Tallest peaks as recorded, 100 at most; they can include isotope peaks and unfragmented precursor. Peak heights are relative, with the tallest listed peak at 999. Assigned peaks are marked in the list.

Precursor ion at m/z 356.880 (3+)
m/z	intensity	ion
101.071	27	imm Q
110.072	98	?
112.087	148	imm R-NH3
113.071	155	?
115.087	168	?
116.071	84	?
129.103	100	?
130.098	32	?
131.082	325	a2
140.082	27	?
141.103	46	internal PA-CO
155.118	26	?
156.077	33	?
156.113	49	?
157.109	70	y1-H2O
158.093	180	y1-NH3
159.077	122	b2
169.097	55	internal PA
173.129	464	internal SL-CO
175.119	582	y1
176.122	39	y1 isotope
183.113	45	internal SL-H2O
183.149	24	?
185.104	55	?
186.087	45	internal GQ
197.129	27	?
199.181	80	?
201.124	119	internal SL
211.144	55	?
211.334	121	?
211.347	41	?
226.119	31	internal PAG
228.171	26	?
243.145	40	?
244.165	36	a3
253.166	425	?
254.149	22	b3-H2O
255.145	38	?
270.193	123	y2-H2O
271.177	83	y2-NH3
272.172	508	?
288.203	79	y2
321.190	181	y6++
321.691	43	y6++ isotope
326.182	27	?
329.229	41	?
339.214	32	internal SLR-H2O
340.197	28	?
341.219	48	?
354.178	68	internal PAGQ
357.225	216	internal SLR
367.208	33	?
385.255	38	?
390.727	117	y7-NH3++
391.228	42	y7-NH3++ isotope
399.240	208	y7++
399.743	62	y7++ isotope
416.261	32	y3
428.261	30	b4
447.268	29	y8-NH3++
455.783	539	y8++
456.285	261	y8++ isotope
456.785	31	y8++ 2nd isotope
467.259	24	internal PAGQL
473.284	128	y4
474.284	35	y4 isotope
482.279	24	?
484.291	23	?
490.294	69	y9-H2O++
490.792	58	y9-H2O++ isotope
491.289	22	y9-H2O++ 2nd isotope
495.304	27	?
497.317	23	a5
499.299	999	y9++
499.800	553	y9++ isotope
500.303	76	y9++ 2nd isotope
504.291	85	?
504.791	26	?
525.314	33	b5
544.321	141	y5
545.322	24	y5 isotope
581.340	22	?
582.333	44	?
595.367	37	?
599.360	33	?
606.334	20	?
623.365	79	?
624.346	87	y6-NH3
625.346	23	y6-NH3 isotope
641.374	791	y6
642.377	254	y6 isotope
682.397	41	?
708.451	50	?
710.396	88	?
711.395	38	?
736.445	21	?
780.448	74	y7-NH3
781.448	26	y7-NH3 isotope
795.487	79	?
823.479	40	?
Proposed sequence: ASLRPAGQLR
Match confidence: 0.99
Modified residues: none
Explained intensity: 71%
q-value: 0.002
Neutral mass: 1067.618 Da

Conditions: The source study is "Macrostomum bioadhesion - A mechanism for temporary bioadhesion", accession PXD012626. This one is from Macrostomum lignano. Conditions of this sample: strain: DV1. Protease used: trypsin. MS/MS on Q Exactive, fragmentation by HCD.